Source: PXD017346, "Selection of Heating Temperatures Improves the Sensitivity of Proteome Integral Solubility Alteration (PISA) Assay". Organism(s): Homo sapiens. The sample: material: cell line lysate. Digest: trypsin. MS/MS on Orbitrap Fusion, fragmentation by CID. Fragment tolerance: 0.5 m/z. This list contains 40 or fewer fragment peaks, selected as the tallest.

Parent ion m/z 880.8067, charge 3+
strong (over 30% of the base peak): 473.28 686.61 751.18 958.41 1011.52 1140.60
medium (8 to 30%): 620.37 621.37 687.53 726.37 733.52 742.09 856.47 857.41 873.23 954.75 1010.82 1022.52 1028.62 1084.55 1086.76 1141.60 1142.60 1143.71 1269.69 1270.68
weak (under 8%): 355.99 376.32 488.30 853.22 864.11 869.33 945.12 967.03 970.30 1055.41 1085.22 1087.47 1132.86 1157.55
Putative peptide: NQLIEQFPGIEPWLNQIM(+15.99)PK(+229.16), 99%
Monoisotopic mass: 2639.3984 Da
Share of listed intensity explained: 79%
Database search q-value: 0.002
Source protein: Malignant T-cell-amplified sequence 1 (MCTS1, Q9ULC4)
Position in protein: 27-46
Neutral mass: 2639.398 Da
Stretches of unproven order: N1-I4, F7-I10, P12-L14, N15-Q16
Explained peaks: 376.32 is y1 | 473.28 is y2 | 488.30 is y6++ | 620.37 is y3 | 621.37 is y3 M+1 | 686.61 is y9++ | 726.37 is b6 | 733.52 is y4 | 742.09 is y10-H2O++ | 751.18 is y10++ | 856.47 is b7-NH3 | 857.41 is b7-NH3 M+1 | 954.75 is b16++ | 958.41 is y14++ | 1011.52 is b17++ | 1022.52 is y15++ | 1084.55 is b18++ | 1086.76 is y16++ | 1140.60 is b10 | 1141.60 is b10 M+1 | 1269.69 is b11 | 1270.68 is b11 M+1